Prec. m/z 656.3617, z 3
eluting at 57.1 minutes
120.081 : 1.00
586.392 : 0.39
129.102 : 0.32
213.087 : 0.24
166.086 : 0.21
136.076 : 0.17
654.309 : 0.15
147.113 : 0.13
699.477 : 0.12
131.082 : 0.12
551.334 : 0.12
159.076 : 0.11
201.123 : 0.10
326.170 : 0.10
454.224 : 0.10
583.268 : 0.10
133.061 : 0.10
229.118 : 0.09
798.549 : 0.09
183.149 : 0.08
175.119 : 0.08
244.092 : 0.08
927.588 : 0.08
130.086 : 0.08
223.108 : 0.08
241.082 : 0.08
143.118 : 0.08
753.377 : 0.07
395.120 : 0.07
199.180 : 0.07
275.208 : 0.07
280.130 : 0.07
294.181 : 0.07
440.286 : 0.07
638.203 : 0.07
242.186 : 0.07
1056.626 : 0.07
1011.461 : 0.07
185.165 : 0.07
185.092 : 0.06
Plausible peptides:
1. ASPDLQEAVEEVLPTLKK | good
Mass error: +0.5 ppm; Share of listed intensity explained: 38%; Cleavages seen: 8 of 17; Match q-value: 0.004; Order not fixed by the main ion series: A1-S2, P3-V9, P14-L16
Fragment annotation: 129.102 [y1-H2O]; 130.086 [y1-NH3]; 131.082 [a2]; 147.113 [y1]; 159.076 [b2]; 275.208 [y2]; 326.170 [int(PDL)]; 440.286 [int(PTLK)]; 583.268 [int(PDLQE)]; 586.392 [y5]; 654.309 [int(PDLQEA)]; 699.477 [y6]; 798.549 [y7]; 927.588 [y8]; 1056.626 [y9]

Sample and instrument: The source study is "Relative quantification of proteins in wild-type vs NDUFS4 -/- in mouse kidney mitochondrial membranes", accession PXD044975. Biological source: Mus musculus. Recorded for this sample: material: kidney mitochondrial membranes; genotype: Ndufs4 knockout (-/-); health: Leigh syndrome model; time: age 4-5 weeks. Peptides were produced with trypsin as the protease. The measurements used Q Exactive HF as the mass spectrometer and HCD for fragmentation.